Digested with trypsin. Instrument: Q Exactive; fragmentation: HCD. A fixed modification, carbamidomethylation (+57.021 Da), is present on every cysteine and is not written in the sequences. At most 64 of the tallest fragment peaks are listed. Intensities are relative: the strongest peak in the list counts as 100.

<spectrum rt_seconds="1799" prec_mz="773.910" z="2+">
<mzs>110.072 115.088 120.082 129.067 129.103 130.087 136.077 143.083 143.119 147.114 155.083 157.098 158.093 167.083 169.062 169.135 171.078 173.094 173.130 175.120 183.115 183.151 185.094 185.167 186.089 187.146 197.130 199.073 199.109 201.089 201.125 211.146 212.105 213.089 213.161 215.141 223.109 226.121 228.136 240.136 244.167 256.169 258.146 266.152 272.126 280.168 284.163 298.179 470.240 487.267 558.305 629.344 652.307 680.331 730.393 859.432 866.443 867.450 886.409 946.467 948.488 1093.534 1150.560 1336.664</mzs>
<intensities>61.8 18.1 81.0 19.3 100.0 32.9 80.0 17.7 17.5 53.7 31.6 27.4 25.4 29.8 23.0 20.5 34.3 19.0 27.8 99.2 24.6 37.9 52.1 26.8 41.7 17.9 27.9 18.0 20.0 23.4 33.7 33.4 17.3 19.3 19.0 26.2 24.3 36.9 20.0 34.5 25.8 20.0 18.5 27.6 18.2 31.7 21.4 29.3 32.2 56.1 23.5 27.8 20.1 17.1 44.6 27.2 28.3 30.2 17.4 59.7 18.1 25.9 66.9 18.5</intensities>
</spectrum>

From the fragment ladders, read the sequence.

The precursor appears at m/z 773.910 with charge 2+; its neutral mass is 1545.805 Da.

y ladder, read from the C-terminal end, beginning with water plus a proton (19.018):
y1 175.120: +156.102 = R
y? 487.267: +312.147 = residues not identified by this step
y? 558.305: +71.038 = A
y? 629.344: +71.039 = A
y? 730.393: +101.049 = T
y? 859.432: +129.039 = E
y? 946.467: +87.035 = S
y? 1093.534: +147.067 = F
y? 1150.560: +57.026 = G
y? 1336.664: +186.104 = a mass that would fit S + V
The last y ion falls 210.15 short of MH+, which corresponds to a mass that would fit L/I + P

b ladder, starting at 1.007 for a proton, read from the N-terminus:
b2 211.146: +210.139 = a mass that would fit L/I + P
b3 298.179: +87.033 = S

Given the precursor mass, the b ion at 298.179 and the y ion at 1150.560 break bonds that are 99.08 apart: V

These steps get as far as {210.139}SVGFSETAA{312.147}R, leaving the gaps open.

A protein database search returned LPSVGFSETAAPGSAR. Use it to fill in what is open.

LP weighs 210.137, for the gap of 210.139.
PGSA weighs 312.143, for the gap of 312.147.
Total: 1545.779 Da calculated, 1545.805 Da from the precursor.

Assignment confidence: 0.99
Fragment ions: 175.12 (y1), 487.27 (y5), 558.31 (y6), 629.34 (y7), 730.39 (y8), 859.43 (y9), 946.47 (y10), 1093.53 (y11), 1150.56 (y12), 1336.66 (y14), 211.15 (b2), 298.18 (b3), 158.09 (y1-NH3), 470.24 (y5-NH3), 280.17 (b3-H2O), 183.15 (a2), 226.12 (internal APG), 240.14 (internal AAP), 266.15 (internal PSV-H2O), 284.16 (internal PSV), 120.08 (imm F)